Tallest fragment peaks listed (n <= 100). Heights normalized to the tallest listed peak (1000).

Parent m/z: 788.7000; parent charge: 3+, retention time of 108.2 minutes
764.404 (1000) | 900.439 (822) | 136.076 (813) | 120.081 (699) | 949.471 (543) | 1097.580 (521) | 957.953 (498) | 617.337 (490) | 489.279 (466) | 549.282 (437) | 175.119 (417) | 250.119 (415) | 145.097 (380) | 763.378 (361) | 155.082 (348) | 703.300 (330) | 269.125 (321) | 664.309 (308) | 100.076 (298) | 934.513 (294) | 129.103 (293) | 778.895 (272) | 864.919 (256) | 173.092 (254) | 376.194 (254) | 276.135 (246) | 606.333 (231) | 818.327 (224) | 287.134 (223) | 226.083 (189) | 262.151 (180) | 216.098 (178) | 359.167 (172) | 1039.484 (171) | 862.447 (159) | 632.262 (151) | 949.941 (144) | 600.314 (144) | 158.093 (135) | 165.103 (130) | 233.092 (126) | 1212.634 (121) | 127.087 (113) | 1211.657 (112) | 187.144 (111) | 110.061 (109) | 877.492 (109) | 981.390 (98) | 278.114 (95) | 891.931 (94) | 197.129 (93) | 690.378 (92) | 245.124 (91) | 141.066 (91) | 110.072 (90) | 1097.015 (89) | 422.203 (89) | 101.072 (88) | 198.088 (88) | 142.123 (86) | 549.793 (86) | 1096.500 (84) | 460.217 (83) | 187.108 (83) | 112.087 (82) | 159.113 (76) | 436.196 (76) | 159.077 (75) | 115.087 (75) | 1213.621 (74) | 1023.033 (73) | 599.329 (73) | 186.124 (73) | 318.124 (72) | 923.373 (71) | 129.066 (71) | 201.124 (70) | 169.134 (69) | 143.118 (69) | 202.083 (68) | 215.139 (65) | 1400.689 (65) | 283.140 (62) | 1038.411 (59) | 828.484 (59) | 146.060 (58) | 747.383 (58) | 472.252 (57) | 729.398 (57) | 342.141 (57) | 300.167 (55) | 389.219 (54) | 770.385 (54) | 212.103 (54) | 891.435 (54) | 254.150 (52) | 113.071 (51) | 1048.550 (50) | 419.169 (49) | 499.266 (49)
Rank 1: ATNYN[Deamidated]AGDRSTDYGIFQINSR (0.99)
Mods: deamidation on N5
Chemical formula: C100H150N30O37
Mass error: +0.1 ppm
Intensity explained: 62%
Bond coverage: 16 of 20
Protein: Lysozyme C (LYZ, P61626)
Residues: 60-80
Species: Homo sapiens
Order not fixed by the main ion series: A1-T2, G7-D8, S10-D12
Fragment matches:
- imm Q, 101.07
- imm R-NH3, 112.09
- imm F, 120.08
- internal-AG, 129.07
- imm Y, 136.08
- a2, 145.10
- b2-H2O, 155.08
- y1-NH3, 158.09
- b2, 173.09
- y1, 175.12
- internal-TN-H2O, 198.09
- internal-NS, 202.08
- internal-TN, 216.10
- y2-NH3, 245.12
- internal-NY-CO, 250.12
- y2, 262.15
- b3-H2O, 269.13
- internal-FQ, 276.14
- internal-NY, 278.11
- b3, 287.13
- y5-H2O^2+, 300.17
- y3-NH3, 359.17
- y3, 376.19
- internal-IFQ, 389.22
- internal-DRST, 460.22
- y4-NH3, 472.25
- y4, 489.28
- y5-H2O, 599.33
- y5-NH3, 600.31
- y5, 617.34
- y6-NH3, 747.38
- y6, 764.40
- y13-NH3^2+, 770.39
- y13^2+, 778.90
- y15^2+, 864.92
- y7, 877.49
- y16-H2O^2+, 891.44
- y16-NH3^2+, 891.93
- y16^2+, 900.44
- y8, 934.51
- y17^2+, 957.95
- y18^2+, 1039.48
- y19^2+, 1096.50
- y9, 1097.58
- y12, 1400.69

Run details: Species: Homo sapiens. The peptides result from digestion with trypsin. Fragmentation was carried out by HCD.